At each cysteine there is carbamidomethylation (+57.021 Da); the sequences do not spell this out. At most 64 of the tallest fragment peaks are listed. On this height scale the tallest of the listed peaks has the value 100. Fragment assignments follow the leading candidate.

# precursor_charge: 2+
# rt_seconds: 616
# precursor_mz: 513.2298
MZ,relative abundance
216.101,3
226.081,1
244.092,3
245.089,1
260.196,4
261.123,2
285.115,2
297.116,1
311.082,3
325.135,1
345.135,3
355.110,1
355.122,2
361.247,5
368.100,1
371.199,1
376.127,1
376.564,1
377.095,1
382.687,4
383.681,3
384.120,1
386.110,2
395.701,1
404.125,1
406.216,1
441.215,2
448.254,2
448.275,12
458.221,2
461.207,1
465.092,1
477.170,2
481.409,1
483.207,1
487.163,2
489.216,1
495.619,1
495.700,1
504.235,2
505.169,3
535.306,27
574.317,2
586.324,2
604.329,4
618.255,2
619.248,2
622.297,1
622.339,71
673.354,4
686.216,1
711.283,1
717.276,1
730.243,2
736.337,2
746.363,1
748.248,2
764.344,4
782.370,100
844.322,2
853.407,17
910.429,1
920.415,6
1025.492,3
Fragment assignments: {"260.20": "y2 +LK", "361.25": "y3 +T", "448.28": "y4 +S", "535.31": "y5 +S", "622.34": "y6 +S", "782.37": "y7 +C", "853.41": "y8 +A", "910.43": "y9 +G", "244.09": "b3 +DGA", "404.13": "b4 +C", "604.33": "y6-H2O", "382.69": "y7-H2O 2+", "226.08": "b3-H2O", "386.11": "b4-H2O", "748.25": "b8-H2O", "376.13": "a4"}
Assignment: DGACSSSTLK
Confidence in the match: almost certain, 99%
Mods: only the fixed ones; Formula: C39H68N12O18S; Calculated monoisotopic mass: 1024.4495 Da; Precursor error: -4.4 ppm; Matched intensity: 73%; Cleavages seen: 8 of 9; Protein match: Deoxyhypusine synthase-like protein (CC_0359, Q9AB72); Order not fixed by the main ion series: L9-K10

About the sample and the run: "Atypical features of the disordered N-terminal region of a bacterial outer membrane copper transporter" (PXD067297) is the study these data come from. Species of origin: Caulobacter vibrioides NA1000. Conditions of this sample: strain: NA1000; medium: PYE. Protease for the digest: trypsin. Instrument | timsTOF Pro.